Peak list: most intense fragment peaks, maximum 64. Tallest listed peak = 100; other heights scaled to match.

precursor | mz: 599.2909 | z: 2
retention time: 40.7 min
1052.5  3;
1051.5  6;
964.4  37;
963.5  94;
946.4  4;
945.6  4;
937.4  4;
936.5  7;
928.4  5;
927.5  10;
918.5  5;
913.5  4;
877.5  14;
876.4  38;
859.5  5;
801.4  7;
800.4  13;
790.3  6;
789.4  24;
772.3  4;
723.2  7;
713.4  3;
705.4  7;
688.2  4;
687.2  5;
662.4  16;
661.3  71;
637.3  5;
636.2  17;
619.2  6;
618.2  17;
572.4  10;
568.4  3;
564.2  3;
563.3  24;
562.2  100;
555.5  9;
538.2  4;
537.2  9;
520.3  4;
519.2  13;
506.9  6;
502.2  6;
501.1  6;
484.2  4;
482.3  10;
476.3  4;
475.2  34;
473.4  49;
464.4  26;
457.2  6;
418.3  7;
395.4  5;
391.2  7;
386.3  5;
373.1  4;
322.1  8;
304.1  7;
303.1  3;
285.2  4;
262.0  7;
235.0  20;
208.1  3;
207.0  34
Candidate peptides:
1) SFSSQVSGGVDK - 0.99
Elemental formula: C50H80N14O20; Monoisotopic mass: 1196.5673 Da; Precursor error: -0.1 ppm; Backbone bonds with an ion: 9 of 11; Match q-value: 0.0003; Source protein: PB1 domain-containing protein (mhp683, Q5ZZM4); Protein positions: 44-55
Fragment matches: 207.0: a2 | 235.0: b2 | 262.0: y2 | 304.1: b3-18 | 322.1: b3 | 391.2: b4-18 | 418.3: y4 | 457.2: y5-18 | 473.4: y10-18(2+) | 475.2: y5 | 476.3: y5+i | 482.3: y10(2+) | 519.2: b5-18 | 537.2: b5 | 538.2: b5+i | 562.2: y6 | 563.3: y6+i | 618.2: b6-18 | 636.2: b6 | 637.3: b6+i | 661.3: y7 | 662.4: y7+i | 705.4: b7-18 | 723.2: b7 | 772.3: y8-17 | 789.4: y8 | 790.3: y8+i | 876.4: y9 | 877.5: y9+i | 918.5: b10-18 | 936.5: b10 | 937.4: b10+i | 963.5: y10 | 964.4: y10+i | 1051.5: b11 | 1052.5: b11+i

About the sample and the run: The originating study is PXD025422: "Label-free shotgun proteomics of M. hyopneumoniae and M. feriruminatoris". Organisms in this study: Mesomycoplasma hyopneumoniae 232 and Mycoplasma feriruminatoris. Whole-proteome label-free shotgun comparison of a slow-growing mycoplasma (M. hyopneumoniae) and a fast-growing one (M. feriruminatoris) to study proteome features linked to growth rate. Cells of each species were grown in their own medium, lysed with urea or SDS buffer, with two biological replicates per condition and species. Experimental condition: strain: 232; material: cells; medium: Hayflick medium without glucose with 0.5% sodium pyruvate; time: 48 h growth. Proteins were proteolysed with trypsin. The instrument was LTQ Orbitrap Velos, and the fragmentation method was CID. Fragment tolerance: 0.5 m/z.